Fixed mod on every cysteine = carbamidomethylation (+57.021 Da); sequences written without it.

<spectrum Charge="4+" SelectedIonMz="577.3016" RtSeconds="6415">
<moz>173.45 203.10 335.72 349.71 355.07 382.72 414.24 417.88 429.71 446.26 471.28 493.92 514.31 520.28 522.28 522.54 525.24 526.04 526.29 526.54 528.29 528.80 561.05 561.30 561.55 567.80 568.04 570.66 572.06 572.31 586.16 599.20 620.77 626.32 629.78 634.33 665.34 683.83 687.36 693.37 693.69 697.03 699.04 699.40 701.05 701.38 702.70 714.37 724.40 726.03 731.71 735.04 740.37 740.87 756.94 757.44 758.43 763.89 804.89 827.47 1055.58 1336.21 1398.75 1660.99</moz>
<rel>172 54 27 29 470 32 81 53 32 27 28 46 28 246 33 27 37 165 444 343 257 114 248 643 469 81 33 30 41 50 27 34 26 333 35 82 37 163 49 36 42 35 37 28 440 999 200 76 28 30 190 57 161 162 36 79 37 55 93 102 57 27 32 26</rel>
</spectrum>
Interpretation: ISLREVELDPDVHLEDIADK
Estimated probability: 90%
Modified residues: none; Share of listed intensity explained: 28%; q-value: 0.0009; Protein match: Katanin p60 ATPase-containing subunit A-like 1 (Katnal1, Q8K0T4); Residues: 390-409
Fragment matches:
| m/z | ion |
|---|---|
| 446.26 | y4 |
| 520.28 | y9++ |
| 626.32 | y11++ |
| 417.88 | y11+++ |
| 683.83 | y12++ |
| 740.37 | y13++ |
| 493.92 | y13+++ |
| 804.89 | y14++ |
| 702.70 | y18+++ |
| 731.71 | y19+++ |
| 349.71 | b6++ |
| 827.47 | b7 |
| 414.24 | b7++ |
| 1055.58 | b9 |
| 528.29 | b9++ |
| 634.33 | b11++ |
| 740.87 | y13++ 13C |

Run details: The sample was prepared from Mus musculus. Experimental condition: run type: fraction series; strain: C57BL/6; material: cerebellum; extract: synaptosome fraction; treatment: DSSO cross-linking; fraction: SCX fraction 17. The protein sample was treated with trypsin for digestion. Spectra were recorded on LTQ Orbitrap Elite using CID fragmentation.